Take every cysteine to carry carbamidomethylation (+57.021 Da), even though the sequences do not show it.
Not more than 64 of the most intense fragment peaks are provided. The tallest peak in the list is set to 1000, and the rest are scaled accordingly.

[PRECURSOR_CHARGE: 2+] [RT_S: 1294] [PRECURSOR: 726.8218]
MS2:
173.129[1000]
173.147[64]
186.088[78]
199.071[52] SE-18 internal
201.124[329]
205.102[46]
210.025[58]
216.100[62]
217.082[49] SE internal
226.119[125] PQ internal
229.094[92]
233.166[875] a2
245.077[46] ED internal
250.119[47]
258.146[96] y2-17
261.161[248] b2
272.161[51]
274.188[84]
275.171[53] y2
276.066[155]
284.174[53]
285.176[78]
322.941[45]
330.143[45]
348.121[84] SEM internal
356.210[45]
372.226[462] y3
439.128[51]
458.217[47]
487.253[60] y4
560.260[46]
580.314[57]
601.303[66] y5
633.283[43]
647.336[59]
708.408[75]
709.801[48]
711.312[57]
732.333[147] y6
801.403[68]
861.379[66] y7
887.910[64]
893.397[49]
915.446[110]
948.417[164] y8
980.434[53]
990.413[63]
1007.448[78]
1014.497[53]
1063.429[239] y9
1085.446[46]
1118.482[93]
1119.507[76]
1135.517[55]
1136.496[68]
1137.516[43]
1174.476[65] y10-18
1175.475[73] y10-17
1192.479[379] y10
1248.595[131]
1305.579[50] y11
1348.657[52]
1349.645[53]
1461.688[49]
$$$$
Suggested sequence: FLEDSEMNDPQK
Match confidence: firm, 99%
Alternative assignments: nothing close
PTMs: none
Intensity explained: 46%
Bond coverage: 10 of 11
Order not shown by the fragments: Q11-K12
Probably co-isolated: SLANNTNNVIQNDMNKEEK/3 at m/z 726.02, with b2 at 201.124 | b3 at 272.161 | y5 at 647.336 | y8 at 1007.448 | y9 at 1135.517 | y10 at 1248.595

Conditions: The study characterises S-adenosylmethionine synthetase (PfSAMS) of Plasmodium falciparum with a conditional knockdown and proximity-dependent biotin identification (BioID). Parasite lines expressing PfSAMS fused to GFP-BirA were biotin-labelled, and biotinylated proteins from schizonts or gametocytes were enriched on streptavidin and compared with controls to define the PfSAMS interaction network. Recorded for this sample: organism: Plasmodium falciparum; strain: NF54; extract: streptavidin pull-down of biotinylated proteins; method: nanoLC-MS/MS Orbitrap Exploris 480 DDA positive mode. The sample was digested using trypsin. Dissociation method: HCD.